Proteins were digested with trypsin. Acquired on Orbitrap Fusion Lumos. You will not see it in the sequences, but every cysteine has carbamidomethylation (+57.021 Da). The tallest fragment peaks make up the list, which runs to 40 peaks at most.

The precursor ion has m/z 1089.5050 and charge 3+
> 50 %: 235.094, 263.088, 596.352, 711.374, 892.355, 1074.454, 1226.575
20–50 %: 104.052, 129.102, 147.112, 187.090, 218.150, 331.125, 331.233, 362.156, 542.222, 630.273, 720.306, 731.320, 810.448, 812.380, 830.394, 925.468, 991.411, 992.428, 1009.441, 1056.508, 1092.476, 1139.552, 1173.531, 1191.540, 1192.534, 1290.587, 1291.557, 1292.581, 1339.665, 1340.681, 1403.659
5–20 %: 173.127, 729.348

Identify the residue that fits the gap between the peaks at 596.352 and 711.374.
It works out to 115.022, which fits aspartate (D) (residue mass 115.027).

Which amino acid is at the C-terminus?
K, that is, lysine.

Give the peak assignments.
147.112 y1 +K | 218.150 y2 +A | 331.233 y3 +I | 596.352 y5 +HQ | 711.374 y6 +D | 810.448 y7 +V | 925.468 y8 +D | 1056.508 y9 +M | 1290.587 y11 +SM(ox) | 1403.659 y12 +L | 263.088 b2 +MM | 362.156 b3 +V | 720.306 b6 +DKD | 892.355 b8 +GD | 991.411 b9 +V | 1092.476 b10 +T | 1191.540 b11 +V | 1292.581 b12 +T | 129.102 y1-H2O | 1139.552 y10-CH4SO | 1226.575 y11-CH4SO | 1339.665 y12-CH4SO | 1074.454 b10-H2O | 1173.531 b11-H2O | 235.094 a2 | 331.125 int(TND) | 104.052 Imm-M

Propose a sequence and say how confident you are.
MMVDKDGDVTVTNDGATILSM(ox)MDVDHQIAK
Estimated confidence: 90%
Alternatives: MMVDKDGDVTVTNDGATILSMM(ox)DVDHQIAK (confidence 5%)
Too few site-determining ions to place the modification firmly.

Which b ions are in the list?
b2, b3, b6, b8, b9, b10, b11 and b12.

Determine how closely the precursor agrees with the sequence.
-1.3 ppm, based on a calculated m/z of 1089.5064.

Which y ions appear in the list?
y1, y2, y3, y5, y6, y7, y8, y9, y11 and y12.